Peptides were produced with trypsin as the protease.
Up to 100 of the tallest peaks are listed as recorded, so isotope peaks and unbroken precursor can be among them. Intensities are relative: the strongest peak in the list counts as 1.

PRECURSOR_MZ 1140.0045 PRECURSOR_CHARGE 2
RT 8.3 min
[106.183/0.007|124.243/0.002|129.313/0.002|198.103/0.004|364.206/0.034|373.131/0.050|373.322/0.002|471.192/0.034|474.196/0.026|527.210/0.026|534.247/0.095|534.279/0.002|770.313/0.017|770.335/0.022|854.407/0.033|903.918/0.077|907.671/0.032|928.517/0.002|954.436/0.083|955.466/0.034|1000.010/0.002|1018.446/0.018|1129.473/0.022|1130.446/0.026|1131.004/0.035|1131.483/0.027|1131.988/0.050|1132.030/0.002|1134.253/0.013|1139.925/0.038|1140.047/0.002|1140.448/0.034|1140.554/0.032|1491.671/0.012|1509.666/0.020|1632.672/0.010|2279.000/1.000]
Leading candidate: NEETPAQTEENFNQIGDNTK
Chance of being right: 0.90
Modifications: none
Formula: C93H143N27O40
Matched intensity: 19%
Backbone bonds with an ion: 6 of 19
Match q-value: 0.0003
From protein: AP2 domain transcription factor, putative (PBANKA_0909600, A0A509APM3)
Observed mass: 2277.994 Da
Order not fixed by the main ion series: N1-E2, T4-Q7, T8-E10, N11-Q14, G16-K20
Identified fragments: 373.13 b3, 534.25 y5, 770.34 b7, 1018.45 y18^2, 1129.47 b10, 1131.00 parent-H2O^2, 1131.48 parent-NH3^2, 1131.99 parent-NH3^2 iso1, 1491.67 y13-H2O, 1509.67 y13, 1632.67 b14